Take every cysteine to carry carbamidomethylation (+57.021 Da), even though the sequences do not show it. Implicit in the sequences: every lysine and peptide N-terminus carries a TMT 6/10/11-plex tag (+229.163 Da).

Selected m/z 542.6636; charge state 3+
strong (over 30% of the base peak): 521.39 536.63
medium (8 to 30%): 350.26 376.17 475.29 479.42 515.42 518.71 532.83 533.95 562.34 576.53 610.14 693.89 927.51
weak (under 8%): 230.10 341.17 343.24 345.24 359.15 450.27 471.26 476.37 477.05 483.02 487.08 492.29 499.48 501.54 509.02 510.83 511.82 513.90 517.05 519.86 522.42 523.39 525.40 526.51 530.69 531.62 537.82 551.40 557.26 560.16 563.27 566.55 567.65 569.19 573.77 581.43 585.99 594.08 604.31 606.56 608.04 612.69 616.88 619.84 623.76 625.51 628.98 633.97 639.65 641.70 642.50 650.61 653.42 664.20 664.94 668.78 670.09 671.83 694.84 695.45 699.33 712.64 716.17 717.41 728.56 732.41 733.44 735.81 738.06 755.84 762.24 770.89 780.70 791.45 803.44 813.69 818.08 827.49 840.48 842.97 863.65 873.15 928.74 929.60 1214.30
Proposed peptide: LM[+15.9949]NLPLHSVK (0.99)
Modifications: oxidation on M2
Elemental formula: C68[13C]8H130N16[15N]2O18S
Share of listed intensity explained: 28%
Cleavages seen: 7 of 9
Taxon: Homo sapiens
Stretches of unproven order: M2-N3, P5-L6
Peaks accounted for:
mz,ion
536.63,parent-H2O+++
562.34,y3+
532.83,b7++
350.26,y4++
376.17,y1+
927.51,b6+
475.29,y2+
576.53,b8++
717.41,b4+
604.31,b3+
563.27,y3+ M+1
476.37,y2+ M+1
343.24,b1+

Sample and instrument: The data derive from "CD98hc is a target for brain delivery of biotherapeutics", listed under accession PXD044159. Source organism: Homo sapiens. The protease here was trypsin. The fragmentation method was CID, and the measurements were made on Orbitrap Fusion. MS2 resolution: low (0.5 m/z tolerance).